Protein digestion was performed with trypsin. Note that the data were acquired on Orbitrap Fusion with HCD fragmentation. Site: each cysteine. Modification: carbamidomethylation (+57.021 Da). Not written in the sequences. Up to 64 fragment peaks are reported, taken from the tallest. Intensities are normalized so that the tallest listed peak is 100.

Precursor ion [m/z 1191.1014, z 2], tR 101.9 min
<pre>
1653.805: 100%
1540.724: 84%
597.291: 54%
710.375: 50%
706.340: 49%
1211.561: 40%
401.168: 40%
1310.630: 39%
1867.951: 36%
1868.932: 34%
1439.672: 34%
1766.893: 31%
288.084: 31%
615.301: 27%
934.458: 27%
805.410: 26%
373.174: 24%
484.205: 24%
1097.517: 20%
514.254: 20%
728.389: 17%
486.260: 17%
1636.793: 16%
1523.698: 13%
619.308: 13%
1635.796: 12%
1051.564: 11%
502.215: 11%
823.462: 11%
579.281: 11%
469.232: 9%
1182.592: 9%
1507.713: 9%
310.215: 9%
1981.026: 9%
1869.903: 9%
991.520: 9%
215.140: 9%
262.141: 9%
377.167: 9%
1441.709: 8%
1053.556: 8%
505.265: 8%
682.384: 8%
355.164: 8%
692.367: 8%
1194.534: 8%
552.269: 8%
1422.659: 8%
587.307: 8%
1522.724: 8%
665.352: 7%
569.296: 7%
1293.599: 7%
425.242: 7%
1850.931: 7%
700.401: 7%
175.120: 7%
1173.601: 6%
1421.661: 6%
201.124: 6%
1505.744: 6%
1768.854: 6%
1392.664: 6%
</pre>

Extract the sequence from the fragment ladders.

The neutral mass of the precursor (m/z 1191.1014, 2+) is 2380.188 Da.

For the y series, read from the C-terminus and start from water plus a proton (19.018):
y2 262.141: +243.123 = a gap, perhaps D + K, or R + S
y3 377.167: +115.026 = D
y4 505.265: +128.098 = K
y5 619.308: +114.043 = N
y6 706.340: +87.032 = S
y7 805.410: +99.070 = V
y8 934.458: +129.048 = E
y9 1097.517: +163.059 = Y
y10 1211.561: +114.044 = N
y11 1310.630: +99.069 = V
y12 1439.672: +129.042 = E
y13 1540.724: +101.052 = T
y14 1653.805: +113.081 = L/I
y15 1766.893: +113.088 = L/I
y16 1867.951: +101.058 = T
y17 1981.026: +113.075 = L/I
Delta mass, final y ion to intact peptide (MH+): 400.17 = a gap (residues unknown)

The b-ion series, read from the N-terminus, with a start of 1.007 (one proton):
b 288.084: +287.077 = a gap (residues unknown)
b 401.168: +113.084 = L/I
b 514.254: +113.086 = L/I
b 615.301: +101.047 = T
b 728.389: +113.088 = L/I

Combined: (287.077 Da)LLTLLTEVNYEVSNKD(243.123 Da). These steps give only the mass of each gap. Leu and Ile weigh the same, so both are written L.

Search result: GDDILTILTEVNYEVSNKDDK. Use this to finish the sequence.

- GDD: calculated 287.075, observed 287.077
- DK: calculated 243.122, observed 243.123
Its calculated mass is 2380.165 Da, and the precursor gives 2380.188.

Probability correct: 99%
Labelled peaks:
m/z 215.140: internal-LT
m/z 262.141: y2
m/z 288.084: b3
m/z 373.174: a4
m/z 377.167: y3
m/z 401.168: b4
m/z 486.260: a5
m/z 505.265: y4
m/z 514.254: b5
m/z 587.307: a6
m/z 597.291: b6-H2O
m/z 615.301: b6
m/z 619.308: y5
m/z 706.340: y6
m/z 710.375: b7-H2O
m/z 728.389: b7
m/z 805.410: y7
m/z 823.462: b8-H2O
m/z 934.458: y8
m/z 1053.556: b10-H2O
m/z 1097.517: y9
m/z 1182.592: prec-NH3(2+)
m/z 1194.534: y10-NH3
m/z 1211.561: y10
m/z 1293.599: y11-NH3
m/z 1310.630: y11
m/z 1421.661: y12-H2O
m/z 1422.659: y12-NH3
m/z 1439.672: y12
m/z 1522.724: y13-H2O
m/z 1523.698: y13-NH3
m/z 1540.724: y13
m/z 1635.796: y14-H2O
m/z 1636.793: y14-NH3
m/z 1653.805: y14
m/z 1766.893: y15
m/z 1867.951: y16
m/z 1981.026: y17